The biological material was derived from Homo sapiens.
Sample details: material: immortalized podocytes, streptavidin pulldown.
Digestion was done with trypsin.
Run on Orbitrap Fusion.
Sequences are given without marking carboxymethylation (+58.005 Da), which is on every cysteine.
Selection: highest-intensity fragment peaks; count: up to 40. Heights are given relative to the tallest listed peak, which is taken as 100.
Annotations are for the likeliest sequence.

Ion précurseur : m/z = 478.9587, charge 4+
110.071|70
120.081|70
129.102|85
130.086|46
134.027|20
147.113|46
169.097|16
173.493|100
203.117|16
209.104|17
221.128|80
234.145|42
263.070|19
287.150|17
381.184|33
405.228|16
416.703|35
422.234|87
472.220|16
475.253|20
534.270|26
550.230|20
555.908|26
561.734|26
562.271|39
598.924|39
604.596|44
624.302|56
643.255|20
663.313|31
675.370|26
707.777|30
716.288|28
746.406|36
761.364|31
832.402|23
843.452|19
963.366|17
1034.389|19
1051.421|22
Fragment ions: y1 (147.113) | y2 (234.145) | y5 (624.302) | y6 (761.364) | y6(2+) (381.184) | y7 (832.402) | y7(2+) (416.703) | y9(2+) (561.734) | y14(3+) (604.596) | b3 (405.228) | b3(2+) (203.117) | b4 (534.270) | b5 (663.313) | y1-18 (129.102) | y1-17 (130.086) | y8-18(2+) (472.220) | a2 (221.128) | internal-AH (209.104) | imm(H) (110.071) | imm(F) (120.081)
Plausible peptides:
1) TFREEQCEAHNEFSK [confident]
Modified residues: only the fixed ones; Formula: C80H117N23O30S; Calculated monoisotopic mass: 1911.8057 Da; Intensity explained: 57%; Organism: Homo sapiens; Residues whose order the peaks leave open: F2-R3, C7-E8, N11-F13